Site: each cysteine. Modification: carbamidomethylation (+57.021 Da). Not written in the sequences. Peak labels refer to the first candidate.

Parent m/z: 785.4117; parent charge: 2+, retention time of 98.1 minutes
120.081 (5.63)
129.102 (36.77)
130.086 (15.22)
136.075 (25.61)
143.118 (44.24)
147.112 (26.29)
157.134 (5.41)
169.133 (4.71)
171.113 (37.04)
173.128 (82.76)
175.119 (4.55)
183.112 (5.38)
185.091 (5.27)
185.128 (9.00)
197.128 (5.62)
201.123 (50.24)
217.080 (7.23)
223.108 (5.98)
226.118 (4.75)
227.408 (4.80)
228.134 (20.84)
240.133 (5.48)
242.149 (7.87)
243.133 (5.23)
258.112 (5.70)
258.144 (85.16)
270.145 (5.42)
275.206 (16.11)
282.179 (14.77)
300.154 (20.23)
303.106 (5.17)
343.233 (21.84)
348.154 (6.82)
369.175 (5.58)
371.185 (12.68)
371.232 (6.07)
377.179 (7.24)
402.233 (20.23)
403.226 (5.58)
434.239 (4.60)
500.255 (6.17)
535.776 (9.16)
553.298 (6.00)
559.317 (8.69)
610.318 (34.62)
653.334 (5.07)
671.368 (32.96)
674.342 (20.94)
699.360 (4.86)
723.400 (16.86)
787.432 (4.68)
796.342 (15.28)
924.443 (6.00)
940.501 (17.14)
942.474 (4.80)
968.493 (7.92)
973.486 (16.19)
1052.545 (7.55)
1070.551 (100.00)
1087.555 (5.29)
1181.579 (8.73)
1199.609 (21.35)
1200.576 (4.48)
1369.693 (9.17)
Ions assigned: y1-H2O = 129.10, y1-NH3 = 130.09, immonium Y = 136.08, internal-LG-CO = 143.12, y1 = 147.11, internal-LG = 171.11, a2 = 173.13, b2-H2O = 183.11, internal-PS = 185.09, b2 = 201.12, b3-H2O = 240.13, internal-LE = 243.13, b3 = 258.14, y2 = 275.21, internal-GLE = 300.15, a4 = 343.23, internal-PSY = 348.15, b4 = 371.23, y9^2 = 535.78, y4 = 553.30, y5 = 610.32, y6 = 723.40, y8 = 973.49, y9-H2O = 1052.55, y9 = 1070.55, y10-H2O = 1181.58, y10 = 1199.61, y12 = 1369.69
Likeliest peptide: SLGLEPSYLGYDKK, probability 99%
Molecular formula: C72H112N16O23; Precursor error: +0.1 ppm; Explained intensity: 70%; Backbone bonds with an ion: 10 of 13; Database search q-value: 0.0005; Precursor neutral mass: 1568.809 Da

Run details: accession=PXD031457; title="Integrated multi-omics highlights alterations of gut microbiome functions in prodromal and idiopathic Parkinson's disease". Recorded for this sample: organism: human gut metagenome; material: feces; clinical group: idiopathic REM sleep behaviour disorder. Proteins were proteolysed with trypsin. Acquired on Q Exactive HF.